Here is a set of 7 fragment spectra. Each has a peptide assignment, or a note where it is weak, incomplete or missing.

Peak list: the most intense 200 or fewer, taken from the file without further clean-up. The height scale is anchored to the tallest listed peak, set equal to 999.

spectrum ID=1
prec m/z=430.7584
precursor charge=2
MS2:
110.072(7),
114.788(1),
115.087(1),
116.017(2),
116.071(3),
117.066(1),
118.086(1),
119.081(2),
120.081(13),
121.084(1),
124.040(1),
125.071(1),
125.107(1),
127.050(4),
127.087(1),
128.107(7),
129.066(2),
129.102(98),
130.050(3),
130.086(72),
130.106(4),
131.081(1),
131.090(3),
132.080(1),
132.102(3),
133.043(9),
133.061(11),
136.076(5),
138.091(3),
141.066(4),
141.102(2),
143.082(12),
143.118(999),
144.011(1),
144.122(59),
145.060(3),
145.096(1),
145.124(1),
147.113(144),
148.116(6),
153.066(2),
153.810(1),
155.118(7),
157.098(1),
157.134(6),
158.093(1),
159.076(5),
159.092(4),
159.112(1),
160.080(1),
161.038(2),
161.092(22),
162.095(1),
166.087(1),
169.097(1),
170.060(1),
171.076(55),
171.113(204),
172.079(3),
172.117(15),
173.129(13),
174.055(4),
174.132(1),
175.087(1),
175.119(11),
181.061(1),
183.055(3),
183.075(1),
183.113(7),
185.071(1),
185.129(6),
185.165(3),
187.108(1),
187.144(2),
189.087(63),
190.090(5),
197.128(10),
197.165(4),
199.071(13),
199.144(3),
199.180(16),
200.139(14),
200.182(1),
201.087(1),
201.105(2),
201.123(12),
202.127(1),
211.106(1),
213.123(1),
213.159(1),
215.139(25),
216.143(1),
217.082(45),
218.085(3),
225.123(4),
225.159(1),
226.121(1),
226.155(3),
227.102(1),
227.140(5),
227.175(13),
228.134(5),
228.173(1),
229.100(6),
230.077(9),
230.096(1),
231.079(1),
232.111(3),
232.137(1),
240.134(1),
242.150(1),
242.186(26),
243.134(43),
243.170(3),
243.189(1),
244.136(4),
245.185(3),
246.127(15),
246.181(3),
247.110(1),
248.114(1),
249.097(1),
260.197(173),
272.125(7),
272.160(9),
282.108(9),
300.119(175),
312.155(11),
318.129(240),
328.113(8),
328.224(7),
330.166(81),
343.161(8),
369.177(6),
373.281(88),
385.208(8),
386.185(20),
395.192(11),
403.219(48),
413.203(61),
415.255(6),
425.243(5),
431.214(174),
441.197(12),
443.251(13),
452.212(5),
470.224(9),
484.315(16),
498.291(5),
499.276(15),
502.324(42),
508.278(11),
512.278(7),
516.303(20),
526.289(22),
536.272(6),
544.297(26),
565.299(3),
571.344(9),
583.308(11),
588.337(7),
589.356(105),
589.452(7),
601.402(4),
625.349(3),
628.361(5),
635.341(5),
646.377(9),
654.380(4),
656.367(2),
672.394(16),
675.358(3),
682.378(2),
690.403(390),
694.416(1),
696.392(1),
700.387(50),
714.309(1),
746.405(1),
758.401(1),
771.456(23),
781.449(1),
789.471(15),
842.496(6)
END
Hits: {"AVTSELLK": "confident"}
Fragment ions:
y1-18: 129.102
y1-17: 130.086
y1-18 M+1: 130.106
y1-17 M+1: 131.090
a2: 143.118
a2 M+1: 144.122
a2 M+2: 145.124
y1: 147.113
y1 M+1: 148.116
int TS-28: 161.092
int TS-28 M+1: 162.095
int TS-18: 171.076
b2: 171.113
int TS-18 M+1: 172.079
b2 M+1: 172.117
int VT-28: 173.129
int VT-28 M+1: 174.132
int VT-18: 183.113
int TS: 189.087
int TS M+1: 190.090
int SE-18: 199.071
int LL-28: 199.180
int LL-28 M+1: 200.182
int VT: 201.123
int VT M+1: 202.127
int EL-28: 215.139
int EL-28 M+1: 216.143
int SE: 217.082
int SE M+1: 218.085
int EL-18: 225.123
int LL: 227.175
y2-18: 242.186
int EL: 243.134
y2-17: 243.170
y2-18 M+1: 243.189
int EL M+1: 244.136
y2: 260.197
b3: 272.160
int TSE-18: 300.119
int SEL-18: 312.155
int TSE: 318.129
int SEL: 330.166
y3: 373.281
int TSEL: 431.214
int SELL: 443.251
b5-18: 470.224
y4-18: 484.315
y4: 502.324
y5-18: 571.344
b6-18: 583.308
y5: 589.356
y6-18: 672.394
y6: 690.403
b7-18: 696.392
y7-18: 771.456
y7: 789.471

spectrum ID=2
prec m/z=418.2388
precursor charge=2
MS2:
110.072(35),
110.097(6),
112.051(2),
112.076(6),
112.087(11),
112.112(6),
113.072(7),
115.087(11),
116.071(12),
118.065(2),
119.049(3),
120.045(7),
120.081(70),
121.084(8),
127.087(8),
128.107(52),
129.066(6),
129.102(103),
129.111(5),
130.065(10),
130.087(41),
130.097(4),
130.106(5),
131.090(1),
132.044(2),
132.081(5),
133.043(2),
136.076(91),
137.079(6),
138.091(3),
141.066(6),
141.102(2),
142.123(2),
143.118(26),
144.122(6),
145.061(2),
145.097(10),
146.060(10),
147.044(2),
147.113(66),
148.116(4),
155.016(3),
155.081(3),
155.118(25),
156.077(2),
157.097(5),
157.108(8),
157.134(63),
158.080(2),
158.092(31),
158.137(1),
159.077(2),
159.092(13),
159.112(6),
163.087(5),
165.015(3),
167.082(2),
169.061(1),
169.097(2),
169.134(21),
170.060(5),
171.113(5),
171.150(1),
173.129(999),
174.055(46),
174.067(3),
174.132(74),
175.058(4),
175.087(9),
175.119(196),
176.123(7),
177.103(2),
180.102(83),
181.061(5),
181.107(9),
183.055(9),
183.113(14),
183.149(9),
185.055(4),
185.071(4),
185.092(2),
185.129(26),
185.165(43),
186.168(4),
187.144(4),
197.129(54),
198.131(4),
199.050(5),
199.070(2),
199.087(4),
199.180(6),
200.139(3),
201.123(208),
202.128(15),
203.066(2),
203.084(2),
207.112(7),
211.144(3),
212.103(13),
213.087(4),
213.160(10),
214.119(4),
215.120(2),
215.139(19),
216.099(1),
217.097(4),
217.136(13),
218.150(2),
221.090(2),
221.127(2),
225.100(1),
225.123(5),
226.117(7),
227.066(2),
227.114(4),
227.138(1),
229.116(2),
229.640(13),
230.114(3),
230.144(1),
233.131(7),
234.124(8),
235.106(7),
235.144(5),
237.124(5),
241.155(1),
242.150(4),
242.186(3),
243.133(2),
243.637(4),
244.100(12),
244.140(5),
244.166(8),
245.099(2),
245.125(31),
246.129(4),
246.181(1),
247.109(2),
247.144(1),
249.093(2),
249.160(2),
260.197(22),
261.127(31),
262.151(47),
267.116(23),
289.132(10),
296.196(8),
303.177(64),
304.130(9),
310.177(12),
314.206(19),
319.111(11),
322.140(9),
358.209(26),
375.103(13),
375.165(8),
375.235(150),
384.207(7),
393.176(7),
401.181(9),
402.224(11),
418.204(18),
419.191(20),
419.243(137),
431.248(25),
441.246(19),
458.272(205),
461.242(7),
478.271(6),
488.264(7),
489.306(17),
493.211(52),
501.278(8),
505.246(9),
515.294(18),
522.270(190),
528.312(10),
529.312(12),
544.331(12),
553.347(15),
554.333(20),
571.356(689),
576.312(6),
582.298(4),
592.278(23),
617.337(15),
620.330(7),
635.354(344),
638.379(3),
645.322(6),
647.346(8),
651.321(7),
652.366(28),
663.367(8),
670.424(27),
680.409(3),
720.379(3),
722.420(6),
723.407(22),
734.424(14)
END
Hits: {"TVIM(ox)LSR": "confident"}
Fragment ions:
R-17 immonium: 112.087
y1-18: 157.108
y1-17: 158.092
a2: 173.129
a2 M+1: 174.132
y1: 175.119
y1 M+1: 176.123
b2-18: 183.113
int VI-28: 185.165
int VI-28 M+1: 186.168
b2: 201.123
b2 M+1: 202.128
int VI: 213.160
int IM(ox)-28: 233.131
y2-18: 244.140
y2-17: 245.125
y2-17 M+1: 246.129
int IM(ox): 261.127
y2: 262.151
b3-18: 296.196
b3: 314.206
y3-17: 358.209
y3: 375.235
y4-64: 458.272
b4: 461.242
y4-17: 505.246
y4: 522.270
y5-64: 571.356
y5: 635.354
y6-64: 670.424
y6: 734.424

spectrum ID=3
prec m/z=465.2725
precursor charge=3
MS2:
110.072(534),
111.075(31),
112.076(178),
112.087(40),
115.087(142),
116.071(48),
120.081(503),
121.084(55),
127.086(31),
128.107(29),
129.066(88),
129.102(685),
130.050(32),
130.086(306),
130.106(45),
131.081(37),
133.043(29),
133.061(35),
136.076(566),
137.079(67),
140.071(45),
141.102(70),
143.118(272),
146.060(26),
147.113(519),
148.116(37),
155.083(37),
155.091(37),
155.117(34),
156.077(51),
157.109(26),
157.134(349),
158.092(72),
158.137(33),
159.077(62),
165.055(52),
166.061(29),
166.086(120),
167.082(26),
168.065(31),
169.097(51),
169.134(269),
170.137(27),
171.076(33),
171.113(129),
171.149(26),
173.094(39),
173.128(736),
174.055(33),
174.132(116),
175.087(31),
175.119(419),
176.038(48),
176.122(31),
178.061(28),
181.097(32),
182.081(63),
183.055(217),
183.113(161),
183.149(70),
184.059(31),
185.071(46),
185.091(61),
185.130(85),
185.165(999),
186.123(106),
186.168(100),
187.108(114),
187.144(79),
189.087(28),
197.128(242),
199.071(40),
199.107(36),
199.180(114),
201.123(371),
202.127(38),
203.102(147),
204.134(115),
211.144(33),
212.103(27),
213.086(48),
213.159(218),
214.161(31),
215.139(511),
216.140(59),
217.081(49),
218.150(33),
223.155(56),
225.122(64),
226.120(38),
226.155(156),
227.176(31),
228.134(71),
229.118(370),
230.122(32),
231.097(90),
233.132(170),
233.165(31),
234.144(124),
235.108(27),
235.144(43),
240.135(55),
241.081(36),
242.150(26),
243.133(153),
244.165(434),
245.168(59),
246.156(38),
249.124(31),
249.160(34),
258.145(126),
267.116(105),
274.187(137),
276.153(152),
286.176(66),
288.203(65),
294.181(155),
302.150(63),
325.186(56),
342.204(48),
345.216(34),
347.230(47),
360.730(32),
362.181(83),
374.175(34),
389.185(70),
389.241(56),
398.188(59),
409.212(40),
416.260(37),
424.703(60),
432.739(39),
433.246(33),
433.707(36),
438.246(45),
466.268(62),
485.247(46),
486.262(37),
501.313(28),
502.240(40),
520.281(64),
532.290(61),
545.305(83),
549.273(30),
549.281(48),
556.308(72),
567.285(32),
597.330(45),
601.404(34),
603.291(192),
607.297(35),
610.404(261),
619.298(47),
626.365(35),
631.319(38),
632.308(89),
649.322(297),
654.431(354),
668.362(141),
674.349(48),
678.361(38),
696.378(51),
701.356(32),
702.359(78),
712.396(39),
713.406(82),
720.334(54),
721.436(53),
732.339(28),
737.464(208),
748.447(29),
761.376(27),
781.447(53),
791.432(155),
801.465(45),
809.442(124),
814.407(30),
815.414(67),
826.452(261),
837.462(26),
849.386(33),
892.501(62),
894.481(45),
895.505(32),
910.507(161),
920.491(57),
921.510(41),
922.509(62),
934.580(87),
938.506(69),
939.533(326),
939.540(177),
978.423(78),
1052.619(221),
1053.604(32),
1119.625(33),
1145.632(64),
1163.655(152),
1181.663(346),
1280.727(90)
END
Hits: no peptide assigned

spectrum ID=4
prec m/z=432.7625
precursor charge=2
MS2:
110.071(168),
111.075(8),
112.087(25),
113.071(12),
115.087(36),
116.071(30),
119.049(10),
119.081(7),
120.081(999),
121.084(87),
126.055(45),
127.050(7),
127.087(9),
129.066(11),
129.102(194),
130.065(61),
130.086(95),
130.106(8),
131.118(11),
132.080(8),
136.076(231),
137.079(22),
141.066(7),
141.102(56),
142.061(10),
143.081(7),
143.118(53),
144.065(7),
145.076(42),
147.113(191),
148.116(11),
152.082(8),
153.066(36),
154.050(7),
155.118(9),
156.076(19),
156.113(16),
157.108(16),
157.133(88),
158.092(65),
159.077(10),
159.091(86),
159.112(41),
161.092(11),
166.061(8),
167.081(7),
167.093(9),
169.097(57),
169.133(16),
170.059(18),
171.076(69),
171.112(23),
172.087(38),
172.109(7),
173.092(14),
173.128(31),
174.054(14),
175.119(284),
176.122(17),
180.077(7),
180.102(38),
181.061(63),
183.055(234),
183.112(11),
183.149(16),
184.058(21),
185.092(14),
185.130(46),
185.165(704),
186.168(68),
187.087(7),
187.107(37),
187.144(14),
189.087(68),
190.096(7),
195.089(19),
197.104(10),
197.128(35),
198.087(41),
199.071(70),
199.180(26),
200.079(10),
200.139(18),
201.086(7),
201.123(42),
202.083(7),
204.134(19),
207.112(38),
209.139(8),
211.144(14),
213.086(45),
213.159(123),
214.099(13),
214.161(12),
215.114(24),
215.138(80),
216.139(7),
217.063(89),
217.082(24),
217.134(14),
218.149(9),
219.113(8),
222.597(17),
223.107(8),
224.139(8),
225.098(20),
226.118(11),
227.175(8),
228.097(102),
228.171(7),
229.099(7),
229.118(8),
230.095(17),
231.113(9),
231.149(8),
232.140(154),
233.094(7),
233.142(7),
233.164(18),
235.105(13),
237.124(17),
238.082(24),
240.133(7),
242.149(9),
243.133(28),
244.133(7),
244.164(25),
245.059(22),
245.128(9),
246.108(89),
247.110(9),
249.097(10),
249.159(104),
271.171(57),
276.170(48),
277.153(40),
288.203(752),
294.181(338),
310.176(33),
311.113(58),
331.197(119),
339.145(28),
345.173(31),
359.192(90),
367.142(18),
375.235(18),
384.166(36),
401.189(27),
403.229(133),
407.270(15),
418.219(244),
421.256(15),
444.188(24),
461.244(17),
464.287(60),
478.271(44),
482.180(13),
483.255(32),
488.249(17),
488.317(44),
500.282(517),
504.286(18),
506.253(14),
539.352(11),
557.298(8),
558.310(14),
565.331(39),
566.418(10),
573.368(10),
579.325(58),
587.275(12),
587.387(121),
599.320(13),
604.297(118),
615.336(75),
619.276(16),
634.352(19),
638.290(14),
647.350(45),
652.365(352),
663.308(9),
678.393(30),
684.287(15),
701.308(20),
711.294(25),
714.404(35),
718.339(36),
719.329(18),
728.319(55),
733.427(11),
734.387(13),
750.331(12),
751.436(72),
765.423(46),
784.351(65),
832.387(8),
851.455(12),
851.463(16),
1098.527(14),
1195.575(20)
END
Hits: {"LVSTGIFK": "probable"}
Fragment ions:
F immonium: 120.081
F immonium M+1: 121.084
y1-18: 129.102
y1-17: 130.086
y1-18 M+1: 130.106
y1: 147.113
y1 M+1: 148.116
a2: 185.165
a2 M+1: 186.168
b2: 213.159
b2 M+1: 214.161
int STG-18: 228.097
int STG-18 M+1: 229.099
int STG: 246.108
int STG M+1: 247.110
y2-18: 276.170
y2-17: 277.153
y2: 294.181
int STGI: 359.192
y4: 464.287
y5: 565.331
y6-18: 634.352
y6: 652.365
y7-18: 733.427
y7: 751.436

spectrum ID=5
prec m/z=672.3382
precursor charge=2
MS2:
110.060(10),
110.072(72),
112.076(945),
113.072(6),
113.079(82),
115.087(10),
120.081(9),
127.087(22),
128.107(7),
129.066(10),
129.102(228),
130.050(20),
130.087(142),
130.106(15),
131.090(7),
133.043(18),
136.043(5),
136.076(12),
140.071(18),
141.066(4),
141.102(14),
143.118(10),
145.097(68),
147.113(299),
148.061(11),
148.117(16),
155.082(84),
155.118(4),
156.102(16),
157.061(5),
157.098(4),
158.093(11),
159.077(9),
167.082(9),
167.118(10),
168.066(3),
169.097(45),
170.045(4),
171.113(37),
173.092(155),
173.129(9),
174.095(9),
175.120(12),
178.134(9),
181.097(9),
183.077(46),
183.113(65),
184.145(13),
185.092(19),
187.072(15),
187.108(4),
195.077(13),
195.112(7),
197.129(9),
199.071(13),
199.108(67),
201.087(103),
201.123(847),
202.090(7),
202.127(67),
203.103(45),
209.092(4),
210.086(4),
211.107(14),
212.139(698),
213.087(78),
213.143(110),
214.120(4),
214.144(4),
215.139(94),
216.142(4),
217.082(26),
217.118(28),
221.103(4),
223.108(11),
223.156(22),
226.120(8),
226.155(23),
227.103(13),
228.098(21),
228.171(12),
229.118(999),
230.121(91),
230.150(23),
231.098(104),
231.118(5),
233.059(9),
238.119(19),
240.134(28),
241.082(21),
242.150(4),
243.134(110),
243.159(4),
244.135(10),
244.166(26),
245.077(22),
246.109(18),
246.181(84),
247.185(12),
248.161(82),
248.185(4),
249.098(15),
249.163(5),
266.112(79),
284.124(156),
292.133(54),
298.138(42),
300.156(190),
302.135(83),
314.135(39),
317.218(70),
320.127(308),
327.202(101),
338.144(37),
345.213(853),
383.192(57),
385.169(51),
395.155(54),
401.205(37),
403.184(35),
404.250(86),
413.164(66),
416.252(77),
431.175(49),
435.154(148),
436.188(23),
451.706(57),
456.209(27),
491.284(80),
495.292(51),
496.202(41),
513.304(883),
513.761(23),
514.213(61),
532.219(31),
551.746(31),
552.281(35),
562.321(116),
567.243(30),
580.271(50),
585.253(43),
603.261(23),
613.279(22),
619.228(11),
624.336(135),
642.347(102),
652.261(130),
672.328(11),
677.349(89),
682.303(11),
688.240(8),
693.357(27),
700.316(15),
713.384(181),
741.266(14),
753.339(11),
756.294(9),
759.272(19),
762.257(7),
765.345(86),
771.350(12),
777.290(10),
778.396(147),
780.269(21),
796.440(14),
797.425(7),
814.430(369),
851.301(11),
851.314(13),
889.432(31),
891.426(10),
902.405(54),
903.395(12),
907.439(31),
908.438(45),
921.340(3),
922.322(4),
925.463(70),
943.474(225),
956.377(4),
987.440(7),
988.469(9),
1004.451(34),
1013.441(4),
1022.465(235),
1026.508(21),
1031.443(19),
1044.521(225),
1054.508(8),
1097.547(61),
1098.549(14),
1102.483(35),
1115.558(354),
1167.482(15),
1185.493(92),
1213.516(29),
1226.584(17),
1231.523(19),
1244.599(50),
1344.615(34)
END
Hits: no confident match

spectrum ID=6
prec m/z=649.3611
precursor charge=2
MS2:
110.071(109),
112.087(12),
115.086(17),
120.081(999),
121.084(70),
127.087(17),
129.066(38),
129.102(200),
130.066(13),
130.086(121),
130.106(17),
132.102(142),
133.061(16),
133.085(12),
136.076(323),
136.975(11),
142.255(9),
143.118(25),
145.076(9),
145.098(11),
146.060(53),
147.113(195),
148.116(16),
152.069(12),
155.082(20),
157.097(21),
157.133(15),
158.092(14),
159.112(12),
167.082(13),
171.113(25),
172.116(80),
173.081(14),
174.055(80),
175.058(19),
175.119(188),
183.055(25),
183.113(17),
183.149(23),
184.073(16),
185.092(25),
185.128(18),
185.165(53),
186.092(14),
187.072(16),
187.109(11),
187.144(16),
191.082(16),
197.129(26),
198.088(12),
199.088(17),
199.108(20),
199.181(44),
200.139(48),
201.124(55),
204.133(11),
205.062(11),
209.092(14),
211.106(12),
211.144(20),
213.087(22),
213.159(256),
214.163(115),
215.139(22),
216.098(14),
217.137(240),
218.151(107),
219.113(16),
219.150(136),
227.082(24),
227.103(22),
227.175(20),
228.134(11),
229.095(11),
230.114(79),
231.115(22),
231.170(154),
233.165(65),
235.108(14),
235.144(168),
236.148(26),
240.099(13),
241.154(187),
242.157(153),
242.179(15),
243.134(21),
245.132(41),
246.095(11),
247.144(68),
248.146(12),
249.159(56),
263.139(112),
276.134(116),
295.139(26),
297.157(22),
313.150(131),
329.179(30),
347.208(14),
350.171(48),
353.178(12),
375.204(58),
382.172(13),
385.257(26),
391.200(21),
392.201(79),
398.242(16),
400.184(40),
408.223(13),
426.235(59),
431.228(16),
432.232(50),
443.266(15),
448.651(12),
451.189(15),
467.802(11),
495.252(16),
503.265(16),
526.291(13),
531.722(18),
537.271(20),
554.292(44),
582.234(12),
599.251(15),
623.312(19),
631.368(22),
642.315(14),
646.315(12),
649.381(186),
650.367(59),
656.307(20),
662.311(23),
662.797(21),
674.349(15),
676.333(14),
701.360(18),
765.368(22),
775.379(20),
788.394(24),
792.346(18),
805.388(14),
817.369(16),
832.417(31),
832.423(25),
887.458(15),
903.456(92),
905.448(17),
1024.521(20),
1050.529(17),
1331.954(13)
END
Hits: unassigned

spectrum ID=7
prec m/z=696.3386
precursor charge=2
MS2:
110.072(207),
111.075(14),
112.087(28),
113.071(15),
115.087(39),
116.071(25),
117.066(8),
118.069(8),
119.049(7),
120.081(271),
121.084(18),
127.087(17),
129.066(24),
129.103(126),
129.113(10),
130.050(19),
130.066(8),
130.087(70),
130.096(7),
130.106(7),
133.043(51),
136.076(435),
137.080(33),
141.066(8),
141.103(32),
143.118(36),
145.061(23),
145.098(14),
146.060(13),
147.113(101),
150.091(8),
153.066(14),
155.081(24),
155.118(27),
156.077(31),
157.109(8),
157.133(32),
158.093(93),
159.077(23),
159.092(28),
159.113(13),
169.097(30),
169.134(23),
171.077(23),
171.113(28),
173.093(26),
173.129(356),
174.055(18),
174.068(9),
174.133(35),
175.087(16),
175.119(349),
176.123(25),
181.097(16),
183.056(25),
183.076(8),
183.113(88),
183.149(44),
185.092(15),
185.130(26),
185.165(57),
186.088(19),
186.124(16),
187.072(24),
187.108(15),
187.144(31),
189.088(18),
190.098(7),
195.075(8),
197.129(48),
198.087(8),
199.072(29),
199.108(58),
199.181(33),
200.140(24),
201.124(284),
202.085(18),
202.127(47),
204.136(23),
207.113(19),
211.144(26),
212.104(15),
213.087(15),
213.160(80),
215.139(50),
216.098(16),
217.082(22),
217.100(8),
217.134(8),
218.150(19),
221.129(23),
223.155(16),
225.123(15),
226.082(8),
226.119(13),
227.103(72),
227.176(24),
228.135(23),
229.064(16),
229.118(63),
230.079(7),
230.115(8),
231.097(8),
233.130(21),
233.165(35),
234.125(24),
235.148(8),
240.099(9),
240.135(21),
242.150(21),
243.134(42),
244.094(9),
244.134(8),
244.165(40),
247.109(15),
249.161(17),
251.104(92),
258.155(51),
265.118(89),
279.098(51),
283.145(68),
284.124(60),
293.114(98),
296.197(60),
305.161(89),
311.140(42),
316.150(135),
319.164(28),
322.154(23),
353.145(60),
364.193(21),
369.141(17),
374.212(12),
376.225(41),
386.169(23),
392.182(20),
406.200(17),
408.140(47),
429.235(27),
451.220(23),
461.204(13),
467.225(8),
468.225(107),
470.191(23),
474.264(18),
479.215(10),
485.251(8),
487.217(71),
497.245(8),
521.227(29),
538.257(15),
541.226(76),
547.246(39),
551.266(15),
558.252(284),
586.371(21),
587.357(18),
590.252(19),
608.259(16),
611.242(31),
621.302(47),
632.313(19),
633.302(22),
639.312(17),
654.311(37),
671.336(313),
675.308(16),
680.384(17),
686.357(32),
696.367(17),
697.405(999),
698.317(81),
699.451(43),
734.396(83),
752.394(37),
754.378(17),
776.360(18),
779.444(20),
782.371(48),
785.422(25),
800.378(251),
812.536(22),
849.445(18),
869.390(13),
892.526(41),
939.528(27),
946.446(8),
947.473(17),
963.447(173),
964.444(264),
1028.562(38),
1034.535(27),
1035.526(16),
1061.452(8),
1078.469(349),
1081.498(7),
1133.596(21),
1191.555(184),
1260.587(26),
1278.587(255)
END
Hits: not identified

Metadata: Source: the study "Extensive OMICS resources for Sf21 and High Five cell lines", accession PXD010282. The study covers Spodoptera frugiperda and Trichoplusia ni. Enzyme: trypsin. Peaks come from MaxQuant's processed lists, in which most multiply charged fragments are given as 1+.